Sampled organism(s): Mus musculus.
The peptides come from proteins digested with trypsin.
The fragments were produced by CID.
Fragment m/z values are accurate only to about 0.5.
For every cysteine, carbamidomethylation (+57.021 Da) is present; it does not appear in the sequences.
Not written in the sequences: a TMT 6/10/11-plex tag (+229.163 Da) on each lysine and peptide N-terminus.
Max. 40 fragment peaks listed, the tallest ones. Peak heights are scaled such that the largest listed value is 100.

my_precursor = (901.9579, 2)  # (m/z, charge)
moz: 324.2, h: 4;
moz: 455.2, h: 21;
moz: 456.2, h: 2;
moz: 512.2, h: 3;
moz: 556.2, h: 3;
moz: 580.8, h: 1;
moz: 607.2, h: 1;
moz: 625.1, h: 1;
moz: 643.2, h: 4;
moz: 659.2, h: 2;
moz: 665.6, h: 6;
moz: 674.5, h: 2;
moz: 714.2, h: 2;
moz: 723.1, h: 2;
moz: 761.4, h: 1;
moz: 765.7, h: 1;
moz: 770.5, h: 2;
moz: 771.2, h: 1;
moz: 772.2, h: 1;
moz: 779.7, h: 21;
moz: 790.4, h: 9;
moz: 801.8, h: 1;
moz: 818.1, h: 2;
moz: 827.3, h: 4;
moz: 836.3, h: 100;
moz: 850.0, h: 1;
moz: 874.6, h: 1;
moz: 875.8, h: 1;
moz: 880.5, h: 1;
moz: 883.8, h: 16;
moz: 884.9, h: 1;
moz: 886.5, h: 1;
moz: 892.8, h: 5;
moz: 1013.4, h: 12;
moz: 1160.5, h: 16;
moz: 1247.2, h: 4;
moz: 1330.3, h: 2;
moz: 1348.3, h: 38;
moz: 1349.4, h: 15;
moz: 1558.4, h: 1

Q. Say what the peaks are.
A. 455.2 y4; 556.2 y5 +T; 643.2 y6 +S; 790.4 y7 +F; 1013.4 b6; 1160.5 b7 +F; 1247.2 b8 +S; 1348.3 b9 +T; 1330.3 b9-H2O; 892.8 precursor-H2O++; 456.2 y4 M+1; 1349.4 b9 M+1

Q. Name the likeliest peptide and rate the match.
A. ETECTYFSTPLLL - near certain